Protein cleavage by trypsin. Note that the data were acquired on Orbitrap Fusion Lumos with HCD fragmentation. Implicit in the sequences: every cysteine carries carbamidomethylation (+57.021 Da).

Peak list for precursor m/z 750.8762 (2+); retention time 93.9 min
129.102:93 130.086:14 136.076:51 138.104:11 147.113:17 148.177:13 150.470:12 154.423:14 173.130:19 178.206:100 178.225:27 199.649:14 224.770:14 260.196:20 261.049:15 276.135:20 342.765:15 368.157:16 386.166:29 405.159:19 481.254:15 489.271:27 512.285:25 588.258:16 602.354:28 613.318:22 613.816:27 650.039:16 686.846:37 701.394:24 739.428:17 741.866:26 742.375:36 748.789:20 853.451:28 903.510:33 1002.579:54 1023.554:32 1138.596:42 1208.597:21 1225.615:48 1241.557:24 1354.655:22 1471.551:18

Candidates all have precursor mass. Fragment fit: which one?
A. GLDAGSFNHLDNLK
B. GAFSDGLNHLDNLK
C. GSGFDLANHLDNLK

Selected: B, GAFSDGLNHLDNLK. b and y ions that find a matching peak: 7 for A, 14 for B and 7 for C.

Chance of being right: 99%
Fragment assignments:
y1: 147.113
y2: 260.196
y4: 489.271
y5: 602.354
y7: 853.451
y9: 1023.554
y9++: 512.285
y10: 1138.596
y11: 1225.615
y11++: 613.318
y12++: 686.846
b3: 276.135
b12: 1241.557
b13: 1354.655
y1-H2O: 129.102
y1-NH3: 130.086
y11-NH3: 1208.597
p-H2O++: 741.866
p-NH3++: 742.375
y11++ isotope: 613.816